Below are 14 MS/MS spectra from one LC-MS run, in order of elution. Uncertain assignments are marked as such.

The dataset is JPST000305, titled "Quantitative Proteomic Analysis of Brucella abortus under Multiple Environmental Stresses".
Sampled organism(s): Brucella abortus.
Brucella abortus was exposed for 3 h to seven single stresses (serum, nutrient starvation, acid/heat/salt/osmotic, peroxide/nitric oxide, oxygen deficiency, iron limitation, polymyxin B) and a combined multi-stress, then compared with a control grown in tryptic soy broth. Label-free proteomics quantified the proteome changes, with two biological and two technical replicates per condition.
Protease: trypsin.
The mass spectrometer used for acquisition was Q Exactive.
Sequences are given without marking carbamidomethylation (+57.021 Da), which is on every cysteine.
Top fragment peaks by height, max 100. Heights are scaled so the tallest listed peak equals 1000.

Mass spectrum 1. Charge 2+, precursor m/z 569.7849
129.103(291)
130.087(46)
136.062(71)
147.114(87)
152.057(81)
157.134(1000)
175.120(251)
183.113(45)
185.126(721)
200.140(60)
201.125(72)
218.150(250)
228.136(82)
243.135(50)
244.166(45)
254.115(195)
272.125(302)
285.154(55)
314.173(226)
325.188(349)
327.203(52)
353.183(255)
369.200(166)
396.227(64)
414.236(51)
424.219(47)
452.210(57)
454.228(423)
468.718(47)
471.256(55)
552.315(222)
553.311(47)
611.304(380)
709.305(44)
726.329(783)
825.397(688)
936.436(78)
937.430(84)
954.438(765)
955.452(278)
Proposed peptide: ALEVDNQGHR (confidence 0.99)
Modified residues: none | Calculated monoisotopic mass: 1137.5527 Da | Matched intensity: 59% | Observed mass: 1137.555 Da
Annotation:
  157.134 a2
  175.120 y1
  185.126 b2
  243.135 int LE
  314.173 b3
  369.200 y3
  468.718 y8-18^2+
  611.304 y5
  709.305 y6-17
  726.329 y6
  825.397 y7
  936.436 y8-18
  954.438 y8

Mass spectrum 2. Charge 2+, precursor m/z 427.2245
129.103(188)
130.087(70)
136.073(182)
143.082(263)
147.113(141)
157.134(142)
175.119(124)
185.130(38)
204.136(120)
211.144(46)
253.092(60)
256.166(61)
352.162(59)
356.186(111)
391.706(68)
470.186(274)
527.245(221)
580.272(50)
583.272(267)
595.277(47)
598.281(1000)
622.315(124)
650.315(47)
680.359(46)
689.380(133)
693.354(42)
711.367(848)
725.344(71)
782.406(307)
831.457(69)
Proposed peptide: AALAATEGK with a sodium ion in place of a proton (+21.982 Da) (unlocalised) (confidence 0.90)
Observed mass: 852.434 Da
Annotation:
  129.103 y1-18
  130.087 y1-17
  143.082 b2
  147.113 y1
  157.134 int AL-28
  185.130 int AL
  204.136 y2
  256.166 b3
  356.186 y7^2+
  391.706 y8^2+
  527.245 y5
  580.272 y6-18
  598.281 y6
  622.315 a7
  650.315 b7
  693.354 y7-18
  711.367 y7
  782.406 y8

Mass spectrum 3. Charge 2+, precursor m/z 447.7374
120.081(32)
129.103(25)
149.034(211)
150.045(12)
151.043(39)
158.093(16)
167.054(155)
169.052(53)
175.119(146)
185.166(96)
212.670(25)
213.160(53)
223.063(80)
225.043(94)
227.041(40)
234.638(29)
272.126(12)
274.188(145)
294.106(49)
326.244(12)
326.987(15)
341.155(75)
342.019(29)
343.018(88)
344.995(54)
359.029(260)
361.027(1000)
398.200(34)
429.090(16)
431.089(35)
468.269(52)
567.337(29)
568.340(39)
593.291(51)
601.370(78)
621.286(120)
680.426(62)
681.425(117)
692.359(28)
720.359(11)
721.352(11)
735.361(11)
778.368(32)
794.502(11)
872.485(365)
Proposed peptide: VGDVVEVR + a sodium ion in place of a proton (+21.982 Da) (site open) (confidence 0.90)
Observed mass: 893.460 Da
Annotation:
  129.103 a2
  158.093 y1-17
  175.119 y1
  274.188 y2
  294.106 b3
  398.200 y7^2+
  593.291 a6
  601.370 y5
  621.286 b6
  692.359 a7
  720.359 b7
  721.352 y6-17
  778.368 y7-17

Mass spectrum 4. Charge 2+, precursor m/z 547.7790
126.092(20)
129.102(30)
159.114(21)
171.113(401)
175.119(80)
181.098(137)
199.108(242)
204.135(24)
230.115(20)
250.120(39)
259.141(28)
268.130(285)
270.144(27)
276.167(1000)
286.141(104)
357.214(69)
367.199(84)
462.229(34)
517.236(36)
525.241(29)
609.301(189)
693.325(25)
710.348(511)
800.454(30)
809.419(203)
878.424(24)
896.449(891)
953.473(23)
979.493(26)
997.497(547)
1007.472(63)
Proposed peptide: PTSVTFADTR (confidence 0.99)
Modified residues: none | Calculated monoisotopic mass: 1093.5404 Da | Matched intensity: 91% | Observed mass: 1093.543 Da
Annotation:
  171.113 a2
  175.119 y1
  181.098 b2-18
  199.108 b2
  259.141 y2-17
  268.130 b3-18
  276.167 y2
  286.141 b3
  367.199 b4-18
  462.229 y4
  609.301 y5
  693.325 y6-17
  710.348 y6
  809.419 y7
  896.449 y8
  979.493 y9-18
  997.497 y9

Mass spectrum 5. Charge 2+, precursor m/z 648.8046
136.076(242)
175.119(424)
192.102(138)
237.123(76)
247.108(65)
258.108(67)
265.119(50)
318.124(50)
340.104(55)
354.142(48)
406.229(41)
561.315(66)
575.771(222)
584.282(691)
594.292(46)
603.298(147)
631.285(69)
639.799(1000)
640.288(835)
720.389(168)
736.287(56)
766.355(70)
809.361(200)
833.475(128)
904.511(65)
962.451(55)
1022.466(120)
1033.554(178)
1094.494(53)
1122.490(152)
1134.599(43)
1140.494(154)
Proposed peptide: EQNVGGELLCR with a sodium ion in place of a proton (+21.982 Da) (unlocalised) (confidence 0.90)
Observed mass: 1295.595 Da
Annotation:
  175.119 y1
  258.108 b2
  318.124 y2-17
  354.142 b3-18
  561.315 y4
  575.771 y10-17^2+
  584.282 y10^2+
  639.799 precursor-18^2+
  640.288 precursor-17^2+
  736.287 b7
  809.361 y7-17
  962.451 b9
  1022.466 y9-17
  1094.494 a10
  1122.490 b10

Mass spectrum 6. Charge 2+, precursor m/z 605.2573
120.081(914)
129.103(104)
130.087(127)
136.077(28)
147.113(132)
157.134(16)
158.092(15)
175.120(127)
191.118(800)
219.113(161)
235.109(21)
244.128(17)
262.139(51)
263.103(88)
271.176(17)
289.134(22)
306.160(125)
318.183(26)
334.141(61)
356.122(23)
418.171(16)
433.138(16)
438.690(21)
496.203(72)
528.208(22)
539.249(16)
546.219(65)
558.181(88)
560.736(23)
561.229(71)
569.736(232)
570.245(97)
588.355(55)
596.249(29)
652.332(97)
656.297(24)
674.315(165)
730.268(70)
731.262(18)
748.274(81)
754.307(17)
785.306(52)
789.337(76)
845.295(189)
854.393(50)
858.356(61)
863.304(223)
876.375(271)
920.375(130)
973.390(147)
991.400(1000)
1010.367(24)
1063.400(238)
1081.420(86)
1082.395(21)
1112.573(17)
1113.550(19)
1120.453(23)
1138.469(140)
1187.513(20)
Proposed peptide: AFDSDLGGYDK with a sodium ion in place of a proton (+21.982 Da); the site is not settled (confidence 0.90)
Observed mass: 1208.500 Da
Annotation:
  120.081 imm F
  129.103 y1-18
  130.087 y1-17
  136.077 imm Y
  147.113 y1
  191.118 a2
  219.113 b2
  235.109 int FD-28
  244.128 y2-18
  262.139 y2
  263.103 int FD
  334.141 b3
  438.690 y8^2+
  496.203 y9^2+
  539.249 y5
  558.181 b5
  560.736 y10-18^2+
  561.229 y10-17^2+
  569.736 y10^2+
  596.249 precursor-18^2+
  652.332 y6
  785.306 b8
  789.337 y7
  858.356 y8-18
  876.375 y8
  973.390 y9-18
  991.400 y9
  1063.400 b10
  1120.453 y10-18
  1138.469 y10

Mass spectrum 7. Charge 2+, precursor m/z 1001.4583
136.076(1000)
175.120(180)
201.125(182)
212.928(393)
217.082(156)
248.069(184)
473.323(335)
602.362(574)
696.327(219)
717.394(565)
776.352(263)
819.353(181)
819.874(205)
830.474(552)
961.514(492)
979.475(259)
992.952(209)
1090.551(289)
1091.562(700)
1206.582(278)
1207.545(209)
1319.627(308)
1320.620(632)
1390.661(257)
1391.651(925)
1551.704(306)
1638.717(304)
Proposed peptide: LSYSCANDEMIDEGIKR as its M+1 isotope (confidence 0.65); alternatively LSYSCAN(+0.98)DEMIDEGIKR (confidence 0.30)
Deamidation and a 13C precursor both add about 1 Da.
Observed mass: 2000.902 Da (M+1 peak)
Annotation (first sequence):
  136.076 imm Y
  175.120 y1
  201.125 b2
  248.069 int SC
  473.323 y4
  602.362 y5
  717.394 y6
  819.353 y14^2+
  830.474 y7
  961.514 y8
  1090.551 y9
  1091.562 y9 M+1
  1319.627 y11
  1320.620 y11 M+1
  1390.661 y12

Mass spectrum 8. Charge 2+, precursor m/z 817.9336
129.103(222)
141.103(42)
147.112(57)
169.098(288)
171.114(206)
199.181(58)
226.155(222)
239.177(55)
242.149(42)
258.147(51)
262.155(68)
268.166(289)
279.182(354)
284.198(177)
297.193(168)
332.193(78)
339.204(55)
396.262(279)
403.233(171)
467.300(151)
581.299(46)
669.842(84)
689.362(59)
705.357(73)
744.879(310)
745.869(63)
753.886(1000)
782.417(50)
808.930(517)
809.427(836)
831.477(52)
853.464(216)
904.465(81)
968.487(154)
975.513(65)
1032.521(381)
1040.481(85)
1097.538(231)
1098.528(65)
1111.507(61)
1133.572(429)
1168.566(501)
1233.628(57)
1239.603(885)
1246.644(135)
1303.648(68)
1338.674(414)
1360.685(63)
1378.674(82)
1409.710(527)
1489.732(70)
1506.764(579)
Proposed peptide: KPAVAAEDLAMIAGQK and a sodium ion in place of a proton (+21.982 Da), position not fixed by the fragments (confidence 0.90)
Observed mass: 1633.853 Da
Annotation:
  129.103 y1-18
  141.103 int PA-28
  147.112 y1
  169.098 int PA
  171.114 int AV
  226.155 b2
  242.149 int AVA
  258.147 y2-17
  268.166 int PAV
  279.182 b3-18
  297.193 b3
  332.193 y3
  339.204 int PAVA
  396.262 b4
  403.233 y4
  467.300 b5
  669.842 y13^2+
  705.357 y14^2+
  744.879 b15^2+
  753.886 y15^2+
  808.930 precursor-18^2+
  809.427 precursor-17^2+
  831.477 y8
  968.487 y9
  1097.538 y10
  1168.566 y11
  1239.603 y12
  1338.674 y13
  1360.685 b14
  1409.710 y14
  1489.732 y15-17
  1506.764 y15

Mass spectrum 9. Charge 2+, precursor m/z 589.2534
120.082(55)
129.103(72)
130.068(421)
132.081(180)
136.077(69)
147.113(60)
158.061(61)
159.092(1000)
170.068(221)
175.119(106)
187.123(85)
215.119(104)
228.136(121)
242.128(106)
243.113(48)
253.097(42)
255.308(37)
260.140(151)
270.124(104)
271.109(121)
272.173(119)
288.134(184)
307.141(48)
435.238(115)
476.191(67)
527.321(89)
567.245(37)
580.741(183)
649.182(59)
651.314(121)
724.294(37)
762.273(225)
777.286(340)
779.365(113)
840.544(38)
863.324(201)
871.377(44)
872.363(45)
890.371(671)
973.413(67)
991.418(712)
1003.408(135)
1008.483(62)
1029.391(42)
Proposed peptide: WTLGEDFCK with a sodium ion in place of a proton (+21.982 Da); the site is not settled (confidence 0.90)
Observed mass: 1176.492 Da
Annotation:
  120.082 imm F
  129.103 y1-18
  147.113 y1
  159.092 imm W
  260.140 a2
  270.124 b2-18
  288.134 b2
  307.141 y2
  580.741 precursor-17^2+
  724.294 b6
  777.286 y6
  872.363 y7-18
  890.371 y7
  973.413 y8-18
  991.418 y8

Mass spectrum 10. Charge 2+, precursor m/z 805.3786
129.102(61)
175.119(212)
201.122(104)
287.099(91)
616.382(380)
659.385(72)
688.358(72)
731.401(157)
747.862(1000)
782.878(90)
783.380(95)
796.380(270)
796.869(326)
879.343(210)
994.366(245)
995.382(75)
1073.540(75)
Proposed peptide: DGNVENIDDLAGLSR with a sodium ion in place of a proton (+21.982 Da); the site is not settled (confidence 0.40)
Observed mass: 1608.743 Da
Annotation:
  175.119 y1
  201.122 int LS
  287.099 b3
  616.382 y6
  731.401 y7
  747.862 y14^2+
  796.380 precursor-18^2+
  796.869 precursor-17^2+
  879.343 b8
  994.366 b9
  1073.540 y10

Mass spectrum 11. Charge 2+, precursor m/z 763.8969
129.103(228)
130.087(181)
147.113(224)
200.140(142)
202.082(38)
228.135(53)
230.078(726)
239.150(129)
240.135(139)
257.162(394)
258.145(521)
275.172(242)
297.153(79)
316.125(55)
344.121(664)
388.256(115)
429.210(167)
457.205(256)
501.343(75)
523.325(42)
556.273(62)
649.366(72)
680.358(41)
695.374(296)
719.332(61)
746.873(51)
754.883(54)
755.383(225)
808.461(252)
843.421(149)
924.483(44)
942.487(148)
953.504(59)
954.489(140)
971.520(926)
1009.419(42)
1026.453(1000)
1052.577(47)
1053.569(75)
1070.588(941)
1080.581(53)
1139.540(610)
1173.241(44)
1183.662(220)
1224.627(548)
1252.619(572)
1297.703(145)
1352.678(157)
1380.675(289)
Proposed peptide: NDNIVYIGDLIQK, carrying a sodium ion in place of a proton (+21.982 Da) at an undetermined site (confidence 0.90)
Observed mass: 1525.779 Da
Annotation:
  129.103 y1-18
  130.087 y1-17
  147.113 y1
  200.140 int NI-28
  202.082 a2
  228.135 int NI
  230.078 b2
  257.162 y2-18
  258.145 y2-17
  275.172 y2
  316.125 a3
  344.121 b3
  388.256 y3
  429.210 a4
  457.205 b4
  501.343 y4
  556.273 b5
  649.366 y11^2+
  695.374 y6
  719.332 b6
  754.883 precursor-18^2+
  755.383 precursor-17^2+
  808.461 y7
  953.504 y8-18
  954.489 y8-17
  971.520 y8
  1009.419 b9-17
  1026.453 b9
  1052.577 y9-18
  1053.569 y9-17
  1070.588 y9
  1139.540 b10
  1183.662 y10
  1224.627 a11
  1252.619 b11
  1297.703 y11
  1352.678 a12
  1380.675 b12

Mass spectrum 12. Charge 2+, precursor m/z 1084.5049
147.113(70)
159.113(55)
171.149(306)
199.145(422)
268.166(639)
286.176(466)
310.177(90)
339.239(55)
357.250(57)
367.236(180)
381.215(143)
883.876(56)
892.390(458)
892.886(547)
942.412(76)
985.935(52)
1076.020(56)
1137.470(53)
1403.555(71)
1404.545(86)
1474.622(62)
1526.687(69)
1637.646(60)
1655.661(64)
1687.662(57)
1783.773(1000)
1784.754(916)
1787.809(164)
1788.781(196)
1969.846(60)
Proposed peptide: VVSVPCFELFEQQSDAYK and a sodium ion in place of a proton (+21.982 Da), position not fixed by the fragments (confidence 0.40)
Observed mass: 2166.995 Da
Annotation:
  147.113 y1
  171.149 a2
  199.145 b2
  268.166 b3-18
  286.176 b3
  310.177 y2
  367.236 b4-18
  381.215 y3
  883.876 y14-17^2+
  892.390 y14^2+
  892.886 y14^2+ M+1
  1137.470 y9
  1526.687 y12
  1783.773 y14
  1787.809 b15
  1969.846 y16

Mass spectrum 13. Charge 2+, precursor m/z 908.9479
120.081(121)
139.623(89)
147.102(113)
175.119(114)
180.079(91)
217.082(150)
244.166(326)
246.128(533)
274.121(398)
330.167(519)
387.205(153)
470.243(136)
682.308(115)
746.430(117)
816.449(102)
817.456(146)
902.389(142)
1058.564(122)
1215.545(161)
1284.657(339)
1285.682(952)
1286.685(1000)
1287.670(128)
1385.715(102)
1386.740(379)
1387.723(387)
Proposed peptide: CLLTLAELGYAEYDGK as its M+1 isotope (confidence 0.90)
Modified residues: only the fixed ones | Calculated monoisotopic mass: 1814.8761 Da | Matched intensity: 24% | Observed mass: 1815.881 Da (M+1 peak)
Annotation:
  246.128 a2
  274.121 b2
  387.205 b3
  470.243 b4-18
  682.308 y6
  902.389 y8
  1215.545 y11

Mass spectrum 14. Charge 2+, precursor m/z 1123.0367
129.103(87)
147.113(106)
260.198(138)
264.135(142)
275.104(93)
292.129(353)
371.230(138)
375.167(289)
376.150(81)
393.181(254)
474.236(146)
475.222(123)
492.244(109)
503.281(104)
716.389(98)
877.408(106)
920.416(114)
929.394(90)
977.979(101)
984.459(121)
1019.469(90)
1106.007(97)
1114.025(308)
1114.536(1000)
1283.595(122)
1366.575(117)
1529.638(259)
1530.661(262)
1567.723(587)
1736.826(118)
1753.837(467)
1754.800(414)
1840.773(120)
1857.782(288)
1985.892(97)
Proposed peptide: QYTVWGQVIEGMDNVDQIK with a sodium ion in place of a proton (+21.982 Da) (unlocalised) (confidence 0.90)
Observed mass: 2244.059 Da
Annotation:
  129.103 y1-18
  147.113 y1
  260.198 y2
  264.135 a2
  275.104 b2-17
  292.129 b2
  371.230 y3-17
  375.167 b3-18
  376.150 b3-17
  393.181 b3
  474.236 b4-18
  475.222 b4-17
  492.244 b4
  503.281 y4
  716.389 y6
  877.408 y15^2+
  1019.469 y9
  1114.025 precursor-18^2+
  1114.536 precursor-17^2+
  1283.595 b11
  1567.723 y14
  1736.826 y15-17
  1753.837 y15
  1840.773 b16-17
  1857.782 b16
  1985.892 b17